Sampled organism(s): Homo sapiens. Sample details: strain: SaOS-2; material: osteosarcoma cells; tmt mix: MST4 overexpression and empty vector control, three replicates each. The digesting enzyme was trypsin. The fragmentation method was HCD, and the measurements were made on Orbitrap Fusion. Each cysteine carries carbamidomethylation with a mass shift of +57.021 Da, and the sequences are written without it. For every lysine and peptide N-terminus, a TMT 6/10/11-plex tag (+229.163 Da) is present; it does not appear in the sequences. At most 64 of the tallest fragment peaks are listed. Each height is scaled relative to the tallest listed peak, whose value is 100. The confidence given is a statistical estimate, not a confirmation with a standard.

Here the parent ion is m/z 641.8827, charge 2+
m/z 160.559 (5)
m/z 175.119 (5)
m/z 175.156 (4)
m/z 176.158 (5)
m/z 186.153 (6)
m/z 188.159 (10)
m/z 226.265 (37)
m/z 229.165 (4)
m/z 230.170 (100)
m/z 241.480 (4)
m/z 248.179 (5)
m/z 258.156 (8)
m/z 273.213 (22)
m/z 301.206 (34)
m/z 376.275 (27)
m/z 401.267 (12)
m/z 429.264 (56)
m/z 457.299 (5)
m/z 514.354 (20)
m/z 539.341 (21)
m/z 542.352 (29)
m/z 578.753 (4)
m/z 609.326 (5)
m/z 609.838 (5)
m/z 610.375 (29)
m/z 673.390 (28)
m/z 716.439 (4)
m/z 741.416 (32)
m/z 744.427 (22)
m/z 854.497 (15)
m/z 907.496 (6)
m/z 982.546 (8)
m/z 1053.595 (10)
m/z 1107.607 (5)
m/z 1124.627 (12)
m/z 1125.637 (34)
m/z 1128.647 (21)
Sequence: AQIMAYK
Probability: 0.99
Modified residues: only the fixed ones; Theoretical neutral mass: 1281.7521 Da; Precursor mass error: -1.0 ppm; Protein: SWI/SNF-related matrix-associated actin-dependent regulator of chromatin subfamily A member 4 (SMARCA4, P51532); Protein positions: 182-188; Organism: Homo sapiens; Precursor neutral mass: 1281.751 Da; Order not shown by the fragments: none
Marked peaks:
ion	m/z
y1	376.275
y2	539.341
y3	610.375
y4	741.416
y5	854.497
y6	982.546
b1	301.206
b2	429.264
b3	542.352
b4	673.390
b5	744.427
b6	907.496
a1	273.213
a2	401.267
a3	514.354
intact tag	230.170